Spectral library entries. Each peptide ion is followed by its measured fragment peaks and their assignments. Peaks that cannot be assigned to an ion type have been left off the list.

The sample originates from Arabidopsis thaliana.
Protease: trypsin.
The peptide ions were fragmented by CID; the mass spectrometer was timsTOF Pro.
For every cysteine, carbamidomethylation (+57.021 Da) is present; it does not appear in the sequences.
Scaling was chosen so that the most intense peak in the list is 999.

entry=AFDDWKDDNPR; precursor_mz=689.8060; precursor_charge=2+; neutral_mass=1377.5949
Product m/z    norm. int.     annotation
386.219        112            y3
449.170        48             b4
501.246        64             y4
523.247        17             y8^2
616.274        243            y5
680.809        72             precursor-H2O^2
727.349        13             y6-NH3
744.368        165            y6
1378.623       999            precursor
//
Estimated probability: 99%

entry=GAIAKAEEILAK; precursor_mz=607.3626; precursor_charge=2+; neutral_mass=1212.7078
Product m/z    norm. int.     annotation
218.153        15             y2
242.156        28             b3
313.185        23             b4
313.224        34             y3-H2O
330.134        32             int. AEE
441.287        27             b5
442.767        18             y8-NH3^2
444.317        46             y4
486.803        37             y9^2
543.337        55             y10^2
570.349        15             y11-NH3^2
578.854        16             y11^2
598.863        56             precursor-NH3^2
641.377        55             b7
684.401        35             y6-H2O
702.417        112            y6
742.417        33             a8
755.441        33             y7-H2O
770.415        138            b8
773.450        351            y7
865.493        30             b9-H2O
883.501        167            b9
901.546        304            y8
972.588        155            y9
996.590        53             b10
1213.734       999            precursor
//
Estimated probability: 99%

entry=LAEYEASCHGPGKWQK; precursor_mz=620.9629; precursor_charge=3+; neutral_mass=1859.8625
Product m/z    norm. int.     annotation
314.172        260            b3
461.254        45             y3
549.274        82             y9^2
592.793        203            y10^2
628.316        289            y11^2
629.342        17             y5-NH3
683.822        129            y12-H2O^2
692.839        139            y12^2
743.429        82             y6
765.362        95             y13-H2O^2
774.363        901            y13^2
800.445        197            y7
830.364        119            y14-NH3^2
874.407        464            y15^2
1384.658       60             y12
1747.819       999            y15
//
Estimated probability: 99%